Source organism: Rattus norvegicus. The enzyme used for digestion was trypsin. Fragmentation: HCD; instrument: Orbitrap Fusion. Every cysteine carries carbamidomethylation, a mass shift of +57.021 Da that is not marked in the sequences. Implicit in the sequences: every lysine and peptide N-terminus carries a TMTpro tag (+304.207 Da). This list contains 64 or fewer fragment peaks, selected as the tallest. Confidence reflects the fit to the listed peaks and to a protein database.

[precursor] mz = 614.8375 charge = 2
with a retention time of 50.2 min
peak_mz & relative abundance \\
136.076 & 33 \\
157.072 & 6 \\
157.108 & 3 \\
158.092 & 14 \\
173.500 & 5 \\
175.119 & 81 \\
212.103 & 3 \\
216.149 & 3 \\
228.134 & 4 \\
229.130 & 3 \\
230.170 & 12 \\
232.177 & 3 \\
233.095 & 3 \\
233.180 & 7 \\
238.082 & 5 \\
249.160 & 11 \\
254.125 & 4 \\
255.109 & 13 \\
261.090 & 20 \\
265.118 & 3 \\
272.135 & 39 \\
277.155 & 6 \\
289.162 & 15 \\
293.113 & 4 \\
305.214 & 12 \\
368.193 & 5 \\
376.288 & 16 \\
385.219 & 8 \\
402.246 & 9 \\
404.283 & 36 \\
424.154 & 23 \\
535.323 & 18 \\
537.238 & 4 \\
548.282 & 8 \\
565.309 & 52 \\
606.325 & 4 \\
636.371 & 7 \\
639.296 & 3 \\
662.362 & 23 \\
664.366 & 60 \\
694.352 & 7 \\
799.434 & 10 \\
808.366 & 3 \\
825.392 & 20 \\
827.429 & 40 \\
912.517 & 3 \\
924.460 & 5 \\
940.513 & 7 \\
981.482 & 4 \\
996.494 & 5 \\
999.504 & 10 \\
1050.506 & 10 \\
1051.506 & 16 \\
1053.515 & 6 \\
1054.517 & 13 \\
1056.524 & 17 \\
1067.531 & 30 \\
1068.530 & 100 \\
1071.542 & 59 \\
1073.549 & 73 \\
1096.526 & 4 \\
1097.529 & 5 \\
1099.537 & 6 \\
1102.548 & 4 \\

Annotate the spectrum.
175.119 y1 +R; 289.162 y2 +N; 402.246 y3 +I; 565.309 y4 +Y; 694.352 y5 +E; 825.392 y6 +M; 404.283 b1 +V; 535.323 b2 +M; 664.366 b3 +E; 827.429 b4 +Y; 940.513 b5 +I; 157.108 y1-H2O; 158.092 y1-NH3; 272.135 y2-NH3; 385.219 y3-NH3; 548.282 y4-NH3; 808.366 y6-NH3; 376.288 a1; 636.371 a3; 799.434 a4; 912.517 a5; 606.325 prec-NH3++; 228.134 int IN; 233.095 int ME-CO; 249.160 int YI-CO; 261.090 int ME; 265.118 int EY-CO; 277.155 int YI; 293.113 int EY; 424.154 int MEY; 537.238 int MEYI; 136.076 Y immonium; 305.214 cleaved tag

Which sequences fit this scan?
VMEYINR, confident, 99%

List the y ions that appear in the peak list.
y1, y2, y3, y4, y5 and y6.

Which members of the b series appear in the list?
b1, b2, b3, b4 and b5.

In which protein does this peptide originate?
Clathrin heavy chain 1 (Cltc, P11442), residues 1040 to 1046.